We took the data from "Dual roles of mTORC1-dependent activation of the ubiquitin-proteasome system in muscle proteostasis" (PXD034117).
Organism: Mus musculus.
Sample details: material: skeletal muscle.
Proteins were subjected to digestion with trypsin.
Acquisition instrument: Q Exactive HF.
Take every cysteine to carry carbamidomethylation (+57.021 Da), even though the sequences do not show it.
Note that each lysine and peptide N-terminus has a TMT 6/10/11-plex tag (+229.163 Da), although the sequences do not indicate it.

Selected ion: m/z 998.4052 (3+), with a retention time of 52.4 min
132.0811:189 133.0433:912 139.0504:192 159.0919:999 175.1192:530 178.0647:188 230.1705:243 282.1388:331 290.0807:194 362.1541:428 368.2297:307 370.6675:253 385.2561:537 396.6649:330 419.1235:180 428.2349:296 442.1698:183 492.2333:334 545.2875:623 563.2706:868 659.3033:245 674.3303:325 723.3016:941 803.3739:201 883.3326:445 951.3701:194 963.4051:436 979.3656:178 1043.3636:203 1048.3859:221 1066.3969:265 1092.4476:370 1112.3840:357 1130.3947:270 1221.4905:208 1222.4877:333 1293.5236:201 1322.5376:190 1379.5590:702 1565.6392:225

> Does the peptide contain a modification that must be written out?
Yes, the following: oxidation on M1.

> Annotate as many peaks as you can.
175.1192	y1
385.2561	y3
545.2875	y4
674.3303	y5
803.3739	y6
963.4051	y7
1092.4476	y8
1221.4905	y9
1322.5376	y10
1379.5590	y11
1565.6392	y12
492.2333	b2
563.2706	b3
723.3016	b4
883.3326	b5
1043.3636	b6
1130.3947	b7
368.2297	y3-NH3
428.2349	b2-CH4SO
659.3033	b4-CH4SO
979.3656	b6-CH4SO
1066.3969	b7-CH4SO
1112.3840	b7-H2O
1222.4877	b9-CH4SO
1293.5236	b10-CH4SO
290.0807	int. EC
419.1235	int. EEC
133.0433	imm C(cam)
159.0919	imm W
230.1705	cleaved tag

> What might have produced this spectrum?
  M(+15.99)DACCCSVGAAWGTEECEECPLR [99%]

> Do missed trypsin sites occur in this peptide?
The peptide contains none.

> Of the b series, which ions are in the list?
b2, b3, b4, b5, b6 and b7.

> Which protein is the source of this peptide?
Fibrillin-1 (Fbn1, Q61554), residues 979 to 1001.

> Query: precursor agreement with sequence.
The expected m/z is 998.4003, making the error +4.9 ppm.